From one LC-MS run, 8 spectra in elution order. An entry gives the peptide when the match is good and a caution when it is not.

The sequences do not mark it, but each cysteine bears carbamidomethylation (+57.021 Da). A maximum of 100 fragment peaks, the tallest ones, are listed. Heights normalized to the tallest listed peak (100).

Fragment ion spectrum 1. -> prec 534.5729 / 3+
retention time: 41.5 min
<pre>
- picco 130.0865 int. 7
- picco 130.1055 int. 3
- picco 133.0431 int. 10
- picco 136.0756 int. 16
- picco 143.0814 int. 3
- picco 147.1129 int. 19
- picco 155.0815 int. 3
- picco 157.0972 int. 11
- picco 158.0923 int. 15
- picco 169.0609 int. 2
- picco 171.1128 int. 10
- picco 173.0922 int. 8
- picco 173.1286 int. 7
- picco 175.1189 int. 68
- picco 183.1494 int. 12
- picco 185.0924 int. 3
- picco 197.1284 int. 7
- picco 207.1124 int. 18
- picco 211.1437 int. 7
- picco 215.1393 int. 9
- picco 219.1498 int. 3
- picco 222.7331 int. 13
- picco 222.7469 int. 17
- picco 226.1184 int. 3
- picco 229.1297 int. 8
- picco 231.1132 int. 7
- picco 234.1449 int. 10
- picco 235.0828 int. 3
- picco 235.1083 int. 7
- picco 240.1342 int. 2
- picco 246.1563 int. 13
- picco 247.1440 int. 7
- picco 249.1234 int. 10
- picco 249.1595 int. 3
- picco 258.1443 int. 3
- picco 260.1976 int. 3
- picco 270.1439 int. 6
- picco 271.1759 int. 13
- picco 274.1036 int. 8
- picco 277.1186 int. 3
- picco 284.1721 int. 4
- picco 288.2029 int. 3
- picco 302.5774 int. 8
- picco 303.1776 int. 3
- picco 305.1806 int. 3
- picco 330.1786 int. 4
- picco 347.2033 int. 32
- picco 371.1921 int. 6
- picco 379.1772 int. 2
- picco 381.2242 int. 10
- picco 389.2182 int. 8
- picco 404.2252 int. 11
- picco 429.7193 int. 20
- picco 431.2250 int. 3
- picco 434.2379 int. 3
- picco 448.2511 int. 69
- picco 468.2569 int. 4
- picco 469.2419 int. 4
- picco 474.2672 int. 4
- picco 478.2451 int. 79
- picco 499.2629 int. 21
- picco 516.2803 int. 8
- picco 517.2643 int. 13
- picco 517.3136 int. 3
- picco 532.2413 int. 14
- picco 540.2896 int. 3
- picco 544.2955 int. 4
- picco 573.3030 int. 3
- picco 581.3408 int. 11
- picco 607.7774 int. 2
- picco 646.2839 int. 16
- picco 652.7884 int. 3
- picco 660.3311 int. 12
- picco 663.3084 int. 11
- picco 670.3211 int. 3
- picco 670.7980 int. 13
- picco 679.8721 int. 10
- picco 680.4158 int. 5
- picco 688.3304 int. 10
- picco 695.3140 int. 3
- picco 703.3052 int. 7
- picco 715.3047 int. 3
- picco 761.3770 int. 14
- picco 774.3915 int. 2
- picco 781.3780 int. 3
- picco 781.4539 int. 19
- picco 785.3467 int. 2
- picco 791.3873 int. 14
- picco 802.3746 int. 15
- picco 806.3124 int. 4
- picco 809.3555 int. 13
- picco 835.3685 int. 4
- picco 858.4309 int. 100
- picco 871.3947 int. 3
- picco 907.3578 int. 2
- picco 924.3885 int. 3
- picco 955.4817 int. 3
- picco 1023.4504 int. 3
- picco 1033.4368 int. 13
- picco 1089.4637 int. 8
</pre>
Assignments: none made
Match: not identified
Precursor neutral mass: 1600.697 Da
Several fragments fit a peptide of similar m/z: IPPTGEIADR [z=2] - y(1) 175.1189, b(2) 211.1437, y(4) 474.2672, y(6) 660.3311, y(7) 761.3770, y(8) 858.4309, y(9) 955.4817

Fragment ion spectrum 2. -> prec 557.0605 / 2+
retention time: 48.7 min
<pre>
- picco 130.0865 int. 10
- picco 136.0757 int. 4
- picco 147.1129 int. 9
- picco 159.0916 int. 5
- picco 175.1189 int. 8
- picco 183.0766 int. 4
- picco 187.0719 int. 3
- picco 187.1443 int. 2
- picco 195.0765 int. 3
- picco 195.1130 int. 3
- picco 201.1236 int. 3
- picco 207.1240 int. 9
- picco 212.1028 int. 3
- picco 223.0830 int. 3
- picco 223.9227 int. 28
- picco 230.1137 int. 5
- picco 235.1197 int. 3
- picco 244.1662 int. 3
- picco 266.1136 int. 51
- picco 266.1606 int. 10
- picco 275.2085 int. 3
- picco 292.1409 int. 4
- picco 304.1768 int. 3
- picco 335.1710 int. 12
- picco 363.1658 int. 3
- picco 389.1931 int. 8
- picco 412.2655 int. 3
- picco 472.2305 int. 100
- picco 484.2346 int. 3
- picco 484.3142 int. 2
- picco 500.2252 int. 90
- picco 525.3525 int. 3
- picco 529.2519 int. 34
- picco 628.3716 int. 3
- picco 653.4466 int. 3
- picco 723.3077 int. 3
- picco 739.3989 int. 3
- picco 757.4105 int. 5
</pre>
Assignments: none made
Match: no peptide assigned
Precursor neutral mass: 1112.106 Da

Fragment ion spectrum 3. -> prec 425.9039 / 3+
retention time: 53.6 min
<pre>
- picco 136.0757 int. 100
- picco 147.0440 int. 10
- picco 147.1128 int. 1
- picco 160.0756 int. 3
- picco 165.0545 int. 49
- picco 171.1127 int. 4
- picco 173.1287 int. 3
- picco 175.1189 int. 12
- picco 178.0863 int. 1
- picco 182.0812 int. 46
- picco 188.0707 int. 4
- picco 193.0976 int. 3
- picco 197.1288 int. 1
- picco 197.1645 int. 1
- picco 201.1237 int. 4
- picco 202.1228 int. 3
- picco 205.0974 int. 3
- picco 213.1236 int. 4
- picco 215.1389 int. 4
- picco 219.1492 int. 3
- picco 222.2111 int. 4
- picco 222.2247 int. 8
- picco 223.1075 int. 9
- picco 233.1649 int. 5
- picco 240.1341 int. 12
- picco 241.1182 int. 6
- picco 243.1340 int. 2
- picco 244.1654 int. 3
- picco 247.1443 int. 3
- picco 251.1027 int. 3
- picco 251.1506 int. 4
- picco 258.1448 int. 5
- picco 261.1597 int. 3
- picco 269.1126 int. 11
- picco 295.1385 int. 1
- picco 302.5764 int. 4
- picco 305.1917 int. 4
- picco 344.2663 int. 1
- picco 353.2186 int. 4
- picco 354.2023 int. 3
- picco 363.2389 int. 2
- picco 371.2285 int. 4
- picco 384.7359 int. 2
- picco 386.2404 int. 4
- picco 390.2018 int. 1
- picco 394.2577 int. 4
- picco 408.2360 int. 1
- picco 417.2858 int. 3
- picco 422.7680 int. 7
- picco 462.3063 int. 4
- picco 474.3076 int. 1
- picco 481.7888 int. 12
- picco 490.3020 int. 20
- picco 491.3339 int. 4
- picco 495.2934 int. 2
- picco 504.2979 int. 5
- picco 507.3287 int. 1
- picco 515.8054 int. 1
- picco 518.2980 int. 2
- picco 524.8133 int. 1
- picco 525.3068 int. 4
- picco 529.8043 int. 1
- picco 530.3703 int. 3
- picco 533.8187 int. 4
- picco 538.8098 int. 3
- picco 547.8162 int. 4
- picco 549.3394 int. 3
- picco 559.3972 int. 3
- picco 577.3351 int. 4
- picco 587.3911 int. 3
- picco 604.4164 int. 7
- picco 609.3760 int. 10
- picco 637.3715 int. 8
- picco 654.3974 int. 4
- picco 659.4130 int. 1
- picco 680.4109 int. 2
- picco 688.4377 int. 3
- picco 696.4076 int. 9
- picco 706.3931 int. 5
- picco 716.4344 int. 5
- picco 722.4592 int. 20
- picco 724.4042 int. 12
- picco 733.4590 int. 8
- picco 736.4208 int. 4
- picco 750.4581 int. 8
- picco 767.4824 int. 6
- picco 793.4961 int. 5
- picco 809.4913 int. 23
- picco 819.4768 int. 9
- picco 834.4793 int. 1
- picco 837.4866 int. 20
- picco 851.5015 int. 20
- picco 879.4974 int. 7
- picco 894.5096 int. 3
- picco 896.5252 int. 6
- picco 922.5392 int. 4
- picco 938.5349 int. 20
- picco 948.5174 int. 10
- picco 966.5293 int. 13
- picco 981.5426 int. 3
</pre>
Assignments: none made
Match: no reliable match
Precursor neutral mass: 1274.690 Da

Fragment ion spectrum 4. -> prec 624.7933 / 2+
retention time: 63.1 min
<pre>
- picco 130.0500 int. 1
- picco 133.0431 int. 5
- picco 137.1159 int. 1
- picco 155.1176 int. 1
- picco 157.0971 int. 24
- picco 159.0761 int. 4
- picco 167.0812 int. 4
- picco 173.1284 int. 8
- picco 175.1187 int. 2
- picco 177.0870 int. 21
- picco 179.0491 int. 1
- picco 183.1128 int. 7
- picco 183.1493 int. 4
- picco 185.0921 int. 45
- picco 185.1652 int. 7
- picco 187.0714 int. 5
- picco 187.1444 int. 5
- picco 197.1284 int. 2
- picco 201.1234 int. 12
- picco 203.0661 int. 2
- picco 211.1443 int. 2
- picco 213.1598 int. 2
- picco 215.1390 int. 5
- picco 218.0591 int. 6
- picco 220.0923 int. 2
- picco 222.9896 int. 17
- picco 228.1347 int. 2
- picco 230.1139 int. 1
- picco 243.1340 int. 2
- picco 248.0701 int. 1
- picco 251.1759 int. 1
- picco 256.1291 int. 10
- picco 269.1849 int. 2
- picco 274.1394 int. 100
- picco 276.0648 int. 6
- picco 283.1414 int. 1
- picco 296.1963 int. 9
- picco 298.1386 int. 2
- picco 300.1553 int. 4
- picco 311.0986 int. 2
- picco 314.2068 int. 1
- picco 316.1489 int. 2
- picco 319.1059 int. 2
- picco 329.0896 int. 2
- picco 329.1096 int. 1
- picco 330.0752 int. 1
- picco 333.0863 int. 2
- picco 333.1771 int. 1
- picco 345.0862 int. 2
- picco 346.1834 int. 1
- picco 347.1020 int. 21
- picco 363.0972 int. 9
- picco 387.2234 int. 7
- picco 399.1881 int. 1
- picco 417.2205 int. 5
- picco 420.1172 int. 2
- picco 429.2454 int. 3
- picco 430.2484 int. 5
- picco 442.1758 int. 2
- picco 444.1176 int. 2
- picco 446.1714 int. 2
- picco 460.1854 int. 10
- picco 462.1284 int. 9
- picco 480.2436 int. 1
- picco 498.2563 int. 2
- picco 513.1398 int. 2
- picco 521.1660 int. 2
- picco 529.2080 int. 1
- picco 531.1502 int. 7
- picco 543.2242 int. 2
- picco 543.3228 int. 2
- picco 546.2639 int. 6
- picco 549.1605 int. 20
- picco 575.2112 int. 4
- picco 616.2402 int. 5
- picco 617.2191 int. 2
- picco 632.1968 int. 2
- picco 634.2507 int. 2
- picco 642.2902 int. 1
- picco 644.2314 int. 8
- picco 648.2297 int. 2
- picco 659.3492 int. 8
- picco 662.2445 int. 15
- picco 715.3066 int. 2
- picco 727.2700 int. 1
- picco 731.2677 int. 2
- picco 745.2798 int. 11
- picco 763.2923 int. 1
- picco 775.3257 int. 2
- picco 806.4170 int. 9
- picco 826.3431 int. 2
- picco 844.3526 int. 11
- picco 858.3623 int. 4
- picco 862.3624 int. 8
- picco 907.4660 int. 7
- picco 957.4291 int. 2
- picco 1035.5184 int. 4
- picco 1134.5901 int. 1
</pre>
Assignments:
177.0870	y(2)
274.1394	y(3)
387.2234	y(4)
201.1234	b(2)
314.2068	b(3)
862.3624	b(8)
159.0761	y(2)-H2O
256.1291	y(3)-H2O
183.1128	b(2)-H2O
296.1963	b(3)-H2O
498.2563	b(5)-H2O
715.3066	b(7)-H2O
844.3526	b(8)-H2O
957.4291	b(9)-H2O
173.1284	a(2)
298.1386	internal ISD-H2O
300.1553	internal GEL
316.1489	internal ISD
329.0896	internal CGE-H2O
333.0863	internal DCG
345.0862	internal SDC-H2O
347.1020	internal CGE
363.0972	internal SDC
420.1172	internal SDCG
460.1854	internal CGEL
462.1284	internal DCGE
133.0431	imm. C(cam)
Match: VTISDCGELPSA
Certainty: 85%
Modified residues: only the fixed ones | Mass error: +1.3 ppm | Protein match: Peptidyl-prolyl cis-trans isomerase (KK1_008268, A0A151U8E3) | Precursor neutral mass: 1247.572 Da
Likely also present: LVQTFLEANGR [z=2] - y(1) 175.1187, b(2) 213.1598, y(3) 346.1834, y(4) 417.2205, y(5) 546.2639, y(6) 659.3492, y(7) 806.4170, y(8) 907.4660, y(9) 1035.5184, y(10) 1134.5901

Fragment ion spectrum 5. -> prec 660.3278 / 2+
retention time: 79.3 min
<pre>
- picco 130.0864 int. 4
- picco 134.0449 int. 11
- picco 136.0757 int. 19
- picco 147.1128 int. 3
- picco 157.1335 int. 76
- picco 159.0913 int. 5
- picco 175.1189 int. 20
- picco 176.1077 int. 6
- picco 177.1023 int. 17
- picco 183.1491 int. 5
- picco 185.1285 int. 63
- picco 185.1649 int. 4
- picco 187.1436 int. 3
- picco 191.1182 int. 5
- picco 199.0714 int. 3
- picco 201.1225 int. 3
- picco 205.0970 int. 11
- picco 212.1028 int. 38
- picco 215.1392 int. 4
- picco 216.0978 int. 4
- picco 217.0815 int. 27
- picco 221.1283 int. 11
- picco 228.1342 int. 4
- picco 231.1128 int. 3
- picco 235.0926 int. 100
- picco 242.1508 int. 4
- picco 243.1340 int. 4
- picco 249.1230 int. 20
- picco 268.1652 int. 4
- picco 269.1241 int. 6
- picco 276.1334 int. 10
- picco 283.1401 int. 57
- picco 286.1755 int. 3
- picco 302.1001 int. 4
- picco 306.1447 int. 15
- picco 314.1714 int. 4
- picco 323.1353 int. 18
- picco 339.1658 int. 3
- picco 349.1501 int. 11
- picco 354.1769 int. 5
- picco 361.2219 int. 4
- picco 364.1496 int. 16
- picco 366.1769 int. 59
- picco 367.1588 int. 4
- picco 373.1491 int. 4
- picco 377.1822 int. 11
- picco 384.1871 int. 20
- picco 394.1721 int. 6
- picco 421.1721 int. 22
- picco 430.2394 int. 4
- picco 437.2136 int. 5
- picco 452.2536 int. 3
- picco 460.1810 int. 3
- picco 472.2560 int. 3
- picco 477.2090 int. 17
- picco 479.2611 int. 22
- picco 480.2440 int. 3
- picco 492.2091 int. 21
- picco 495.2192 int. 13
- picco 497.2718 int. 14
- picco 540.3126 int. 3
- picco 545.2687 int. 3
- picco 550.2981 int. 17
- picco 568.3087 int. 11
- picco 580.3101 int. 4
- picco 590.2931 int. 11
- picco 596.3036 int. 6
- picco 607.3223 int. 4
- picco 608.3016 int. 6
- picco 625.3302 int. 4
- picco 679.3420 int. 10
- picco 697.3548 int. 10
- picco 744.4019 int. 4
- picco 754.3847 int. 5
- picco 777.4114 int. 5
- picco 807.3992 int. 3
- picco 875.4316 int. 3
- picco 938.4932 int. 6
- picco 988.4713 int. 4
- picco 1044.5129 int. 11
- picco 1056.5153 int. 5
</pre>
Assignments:
134.0449	y(1)
235.0926	y(2)
185.1285	b(2)
314.1714	b(3)
596.3036	b(6)
697.3548	b(7)
938.4932	b(10)
217.0815	y(2)-H2O
364.1496	y(3)-H2O
421.1721	y(4)-H2O
492.2091	y(5)-H2O
988.4713	y(10)-H2O
679.3420	b(7)-H2O
157.1335	a(2)
286.1755	a(3)
568.3087	a(6)
242.1508	internal IAG
276.1334	internal AGF
283.1401	internal PNA
306.1447	internal GFT
377.1822	internal AGFT
384.1871	internal PNAT
497.2718	internal PNATI
Match: ALEPNATIAGFTD
Certainty: 90%
Modified residues: none | Mass error: +0.4 ppm | Protein match: allene-oxide cyclase (KK1_019437, A0A151TCR4) | Precursor neutral mass: 1318.641 Da

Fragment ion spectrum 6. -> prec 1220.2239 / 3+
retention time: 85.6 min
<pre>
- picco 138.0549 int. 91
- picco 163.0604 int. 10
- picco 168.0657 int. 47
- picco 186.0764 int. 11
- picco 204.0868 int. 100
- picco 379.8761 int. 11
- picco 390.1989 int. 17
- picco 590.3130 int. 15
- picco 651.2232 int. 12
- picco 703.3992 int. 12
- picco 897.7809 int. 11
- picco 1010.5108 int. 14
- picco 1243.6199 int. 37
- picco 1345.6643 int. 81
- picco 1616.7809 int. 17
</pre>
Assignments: none made
Match: no confident match
Precursor neutral mass: 3657.650 Da

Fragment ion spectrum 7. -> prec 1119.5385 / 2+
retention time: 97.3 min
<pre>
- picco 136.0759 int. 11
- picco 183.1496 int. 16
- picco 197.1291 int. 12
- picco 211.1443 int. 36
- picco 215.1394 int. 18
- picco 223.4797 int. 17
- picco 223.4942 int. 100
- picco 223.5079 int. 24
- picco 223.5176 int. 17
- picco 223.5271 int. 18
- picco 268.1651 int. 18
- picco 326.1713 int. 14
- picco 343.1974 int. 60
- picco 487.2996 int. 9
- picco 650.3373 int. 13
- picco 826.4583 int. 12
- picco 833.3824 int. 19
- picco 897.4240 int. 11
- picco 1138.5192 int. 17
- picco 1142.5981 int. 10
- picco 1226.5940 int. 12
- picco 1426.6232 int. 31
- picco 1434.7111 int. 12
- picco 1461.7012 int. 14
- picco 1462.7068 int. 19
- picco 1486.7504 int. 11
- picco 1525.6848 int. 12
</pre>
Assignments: none made
Match: none found
Precursor neutral mass: 2237.062 Da

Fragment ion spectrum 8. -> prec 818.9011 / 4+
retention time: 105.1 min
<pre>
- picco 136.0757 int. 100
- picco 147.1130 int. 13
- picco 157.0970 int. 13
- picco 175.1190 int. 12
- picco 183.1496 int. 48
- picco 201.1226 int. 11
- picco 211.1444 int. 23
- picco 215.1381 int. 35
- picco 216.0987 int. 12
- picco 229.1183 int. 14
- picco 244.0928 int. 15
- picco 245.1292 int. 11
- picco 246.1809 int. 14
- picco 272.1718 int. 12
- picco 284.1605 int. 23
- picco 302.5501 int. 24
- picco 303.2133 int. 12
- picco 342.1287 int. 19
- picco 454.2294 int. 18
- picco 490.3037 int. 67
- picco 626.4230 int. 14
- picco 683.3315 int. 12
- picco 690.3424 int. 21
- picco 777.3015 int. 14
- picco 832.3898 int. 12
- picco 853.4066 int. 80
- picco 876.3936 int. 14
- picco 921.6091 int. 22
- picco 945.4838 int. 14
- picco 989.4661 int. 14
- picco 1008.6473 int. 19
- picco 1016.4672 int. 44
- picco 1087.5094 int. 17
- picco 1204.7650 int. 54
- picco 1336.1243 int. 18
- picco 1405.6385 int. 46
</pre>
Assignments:
175.1190	y(1)
303.2133	y(2)
690.3424	y(5)
853.4066	y(6)
1016.4672	y(7)
1087.5094	y(8)
1405.6385	y(11)
211.1444	b(2)
183.1496	a(2)
201.1226	internal DI-CO
229.1183	internal DI
136.0757	imm. Y
Match: IPPPGSM[Oxidation]PSFEEIKDILGFNAYYEEEKR
Certainty: 90%
Modified residues: oxidation on M7 | Mass error: +0.2 ppm | Protein match: Carboxyvinyl-carboxyphosphonate phosphorylmutase (KK1_019680, A0A151TDC7) | Precursor neutral mass: 3271.575 Da

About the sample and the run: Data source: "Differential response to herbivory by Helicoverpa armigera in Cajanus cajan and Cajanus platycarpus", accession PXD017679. The sample was sourced from Cajanus cajan. Recorded for this sample: material: leaf. The proteins were cleaved with trypsin. Acquired on Q Exactive HF.